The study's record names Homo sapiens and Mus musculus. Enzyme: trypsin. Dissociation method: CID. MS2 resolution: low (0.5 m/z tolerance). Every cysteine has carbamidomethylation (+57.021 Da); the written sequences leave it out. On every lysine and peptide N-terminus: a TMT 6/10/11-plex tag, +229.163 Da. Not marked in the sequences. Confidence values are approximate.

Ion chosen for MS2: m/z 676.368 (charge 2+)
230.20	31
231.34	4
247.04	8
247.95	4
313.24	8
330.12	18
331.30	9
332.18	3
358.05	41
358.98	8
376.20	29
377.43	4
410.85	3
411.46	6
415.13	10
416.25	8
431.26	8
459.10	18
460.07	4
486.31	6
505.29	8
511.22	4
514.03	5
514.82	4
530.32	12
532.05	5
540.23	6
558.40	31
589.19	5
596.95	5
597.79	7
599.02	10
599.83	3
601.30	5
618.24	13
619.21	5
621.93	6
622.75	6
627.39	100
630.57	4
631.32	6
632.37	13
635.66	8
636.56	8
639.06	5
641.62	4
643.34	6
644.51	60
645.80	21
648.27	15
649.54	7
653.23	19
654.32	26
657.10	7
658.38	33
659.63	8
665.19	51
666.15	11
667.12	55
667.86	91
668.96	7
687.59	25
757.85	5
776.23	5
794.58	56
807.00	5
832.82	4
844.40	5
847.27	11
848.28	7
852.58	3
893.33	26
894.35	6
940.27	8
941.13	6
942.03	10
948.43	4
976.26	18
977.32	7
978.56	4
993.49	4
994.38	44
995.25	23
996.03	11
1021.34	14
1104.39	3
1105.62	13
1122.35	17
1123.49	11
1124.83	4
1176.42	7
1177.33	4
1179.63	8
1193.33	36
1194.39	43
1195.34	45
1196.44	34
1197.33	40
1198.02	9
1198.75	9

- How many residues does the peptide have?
  7 amino acid residues.

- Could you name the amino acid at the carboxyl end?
  Lysine [K].

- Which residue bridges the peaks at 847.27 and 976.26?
  The distance between the peaks is 128.99, which fits the residue mass of glutamate (E), 129.04.

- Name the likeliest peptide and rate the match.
  QTVECEK - 99%

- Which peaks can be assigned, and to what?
  330.12: a1
358.05: b1
358.98: b1+i
376.20: y1
431.26: a2
459.10: b2
460.07: b2+i
505.29: y2
530.32: a3
540.23: b3-H2O
558.40: b3
648.27: y3-NH3
665.19: y3
666.15: y3+i
667.12: prec-H2O²⁺
776.23: y4-H2O
794.58: y4
847.27: b5
848.28: b5+i
893.33: y5
894.35: y5+i
976.26: b6
994.38: y6
995.25: y6+i

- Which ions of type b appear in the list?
  b1, b2, b3, b5 and b6.

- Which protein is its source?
  Leucine-rich repeat and calponin homology domain-containing protein 2 (LRCH2, Q5VUJ6, Homo sapiens), residues 503 to 509; it is shared, with other genes numbering 1.

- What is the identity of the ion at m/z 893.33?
  The peak at m/z 893.33 belongs to y5, i.e. the last 5 residues (VECEK), charge 1+.

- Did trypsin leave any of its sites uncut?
  Zero missed sites.